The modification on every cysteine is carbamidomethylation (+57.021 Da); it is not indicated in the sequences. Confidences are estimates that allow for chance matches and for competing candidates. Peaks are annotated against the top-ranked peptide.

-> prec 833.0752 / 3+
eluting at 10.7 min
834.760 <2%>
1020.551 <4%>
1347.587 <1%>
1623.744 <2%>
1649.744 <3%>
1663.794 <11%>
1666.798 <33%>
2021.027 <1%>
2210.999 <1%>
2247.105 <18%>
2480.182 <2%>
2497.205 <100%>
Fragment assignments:
- y9, 1020.551
- y18, 2021.027
- y20, 2247.105
- precursor, 2497.205
Best candidate: YSPELDSHGQYSLPASGKYELR
Estimated confidence: toss-up
Measured neutral mass: 2496.204 Da

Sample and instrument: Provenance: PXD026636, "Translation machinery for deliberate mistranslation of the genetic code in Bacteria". Sample species: Escherichia coli. The sample: material: affinity-purified GFP-mCherry reporter protein; extract: trypsin and chymotrypsin digest. enzyme=trypsin. Note that the instrument was timsTOF Pro.